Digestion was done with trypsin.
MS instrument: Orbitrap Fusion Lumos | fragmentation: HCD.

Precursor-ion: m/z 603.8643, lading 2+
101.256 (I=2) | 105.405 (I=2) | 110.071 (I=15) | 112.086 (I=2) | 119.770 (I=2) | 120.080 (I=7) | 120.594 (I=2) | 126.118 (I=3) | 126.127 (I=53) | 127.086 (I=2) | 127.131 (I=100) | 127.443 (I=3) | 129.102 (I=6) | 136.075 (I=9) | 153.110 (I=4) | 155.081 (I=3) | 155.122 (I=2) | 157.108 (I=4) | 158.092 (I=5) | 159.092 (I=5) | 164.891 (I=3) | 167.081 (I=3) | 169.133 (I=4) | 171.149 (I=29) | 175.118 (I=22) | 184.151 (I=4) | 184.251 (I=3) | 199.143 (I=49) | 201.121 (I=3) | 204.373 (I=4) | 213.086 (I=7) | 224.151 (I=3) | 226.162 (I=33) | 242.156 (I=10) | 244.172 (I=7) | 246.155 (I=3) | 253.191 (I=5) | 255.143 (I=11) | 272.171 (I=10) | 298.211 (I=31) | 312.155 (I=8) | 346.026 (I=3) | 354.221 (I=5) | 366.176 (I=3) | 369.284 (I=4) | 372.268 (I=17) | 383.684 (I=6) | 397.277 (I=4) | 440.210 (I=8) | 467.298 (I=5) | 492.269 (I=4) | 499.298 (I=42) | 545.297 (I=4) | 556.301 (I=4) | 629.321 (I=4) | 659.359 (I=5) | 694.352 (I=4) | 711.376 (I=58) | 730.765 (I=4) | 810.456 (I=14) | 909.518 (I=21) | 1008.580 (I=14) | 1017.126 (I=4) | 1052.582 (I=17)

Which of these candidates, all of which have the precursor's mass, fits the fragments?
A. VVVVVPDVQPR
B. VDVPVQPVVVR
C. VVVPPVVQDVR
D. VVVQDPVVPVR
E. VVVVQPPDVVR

VVVVVPDVQPR, listed as A. In terms of matched b and y ions, the counts are 9 for A, 1 for B, 5 for C, 5 for D and 7 for E.

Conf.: almost certain, 99%
Explained peaks:
m/z 175.118: y1
m/z 272.171: y2
m/z 499.298: y4
m/z 711.376: y6
m/z 909.518: y8
m/z 1008.580: y9
m/z 199.143: b2
m/z 298.211: b3
m/z 397.277: b4
m/z 157.108: y1-H2O
m/z 158.092: y1-NH3
m/z 255.143: y2-NH3
m/z 694.352: y6-NH3
m/z 171.149: a2
m/z 369.284: a4
m/z 213.086: internal PD
m/z 312.155: internal VPD
m/z 440.210: internal PDVQ
m/z 112.086: immonium R-NH3